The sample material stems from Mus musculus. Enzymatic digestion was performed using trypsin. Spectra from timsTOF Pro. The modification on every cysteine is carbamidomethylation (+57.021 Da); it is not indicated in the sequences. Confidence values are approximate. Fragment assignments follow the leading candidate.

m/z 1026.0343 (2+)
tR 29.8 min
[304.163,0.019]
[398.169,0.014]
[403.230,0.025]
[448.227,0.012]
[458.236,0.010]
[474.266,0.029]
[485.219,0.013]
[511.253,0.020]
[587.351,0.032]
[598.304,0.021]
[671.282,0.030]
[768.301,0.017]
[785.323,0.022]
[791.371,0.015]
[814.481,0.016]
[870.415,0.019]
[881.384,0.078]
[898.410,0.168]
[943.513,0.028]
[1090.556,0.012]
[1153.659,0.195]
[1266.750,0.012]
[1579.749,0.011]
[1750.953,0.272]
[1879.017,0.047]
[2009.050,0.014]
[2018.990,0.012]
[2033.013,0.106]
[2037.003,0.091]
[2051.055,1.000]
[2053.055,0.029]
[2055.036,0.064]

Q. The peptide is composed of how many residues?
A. 18 residues in total.

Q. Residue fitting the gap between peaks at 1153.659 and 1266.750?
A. The difference is 113.091, which corresponds to leucine or isoleucine (L/I), residue mass 113.084.

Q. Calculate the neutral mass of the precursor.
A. 2050.054 Da, from (m/z − 1.00728) × 2.

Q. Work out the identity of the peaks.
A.
mz,ion
304.163,y2 +ER
403.230,y3 +V
474.266,y4 +A
587.351,y5 +L
814.481,y7 +NI
943.513,y8 +E
1153.659,y10 +PI
1266.750,y11 +I
1750.953,y15
1879.017,y16 +Q
398.169,b4
511.253,b5 +L
671.282,b6 +C
785.323,b7 +N
898.410,b8 +I
768.301,b7-NH3
881.384,b8-NH3
870.415,a8
2051.055,precursor
485.219,internal-PLCN
598.304,internal-PLCNI

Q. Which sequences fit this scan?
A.
- GDQPLCNIPIENILAVER	confident, 99%

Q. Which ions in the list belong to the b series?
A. b4, b5, b6, b7 and b8.